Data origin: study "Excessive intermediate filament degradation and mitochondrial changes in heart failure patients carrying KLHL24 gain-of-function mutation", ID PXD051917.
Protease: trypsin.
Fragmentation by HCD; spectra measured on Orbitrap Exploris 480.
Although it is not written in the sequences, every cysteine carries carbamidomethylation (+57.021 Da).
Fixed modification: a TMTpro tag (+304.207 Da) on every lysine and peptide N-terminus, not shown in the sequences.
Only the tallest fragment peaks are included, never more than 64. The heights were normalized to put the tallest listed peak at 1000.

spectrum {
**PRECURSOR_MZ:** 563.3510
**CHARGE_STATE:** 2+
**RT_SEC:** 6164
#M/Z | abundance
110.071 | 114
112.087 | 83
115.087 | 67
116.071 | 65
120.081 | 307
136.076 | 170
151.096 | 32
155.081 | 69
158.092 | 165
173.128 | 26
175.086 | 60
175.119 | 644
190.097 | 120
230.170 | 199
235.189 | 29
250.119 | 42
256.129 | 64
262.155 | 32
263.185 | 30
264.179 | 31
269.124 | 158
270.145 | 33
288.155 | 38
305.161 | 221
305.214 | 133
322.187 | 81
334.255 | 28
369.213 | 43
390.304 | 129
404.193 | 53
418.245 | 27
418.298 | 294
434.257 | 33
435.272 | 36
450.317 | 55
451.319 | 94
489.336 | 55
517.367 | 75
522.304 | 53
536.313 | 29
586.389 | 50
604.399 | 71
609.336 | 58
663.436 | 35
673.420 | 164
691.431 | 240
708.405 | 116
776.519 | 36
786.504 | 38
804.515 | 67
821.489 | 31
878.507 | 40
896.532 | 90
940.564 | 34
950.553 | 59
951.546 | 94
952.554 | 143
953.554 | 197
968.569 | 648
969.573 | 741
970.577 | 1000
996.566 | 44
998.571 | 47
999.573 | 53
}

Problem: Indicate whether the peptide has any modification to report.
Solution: No, none.

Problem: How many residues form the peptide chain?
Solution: 7 residues.

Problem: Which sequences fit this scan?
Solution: IVSSIFR
Probability: 0.99
Next best: n/a

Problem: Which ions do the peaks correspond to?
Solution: 112.09: imm R-NH3, 120.08: imm F, 158.09: y1-NH3, 175.12: y1, 270.15: internal SSI-H2O, 288.16: internal SSI, 305.16: y2-NH3, 305.21: whole tag, 322.19: y2, 390.30: a1, 418.25: y3-NH3, 418.30: b1, 435.27: y3, 517.37: b2, 522.30: y4, 586.39: b3-H2O, 604.40: b3, 609.34: y5, 663.44: a4, 673.42: b4-H2O, 691.43: b4, 708.41: y6, 776.52: a5, 786.50: b5-H2O, 804.52: b5

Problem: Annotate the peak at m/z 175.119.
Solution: The peak at m/z 175.119 is assigned to y1, which represents the last residue (R), charge 1+.

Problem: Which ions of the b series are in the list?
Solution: b1, b2, b3, b4 and b5.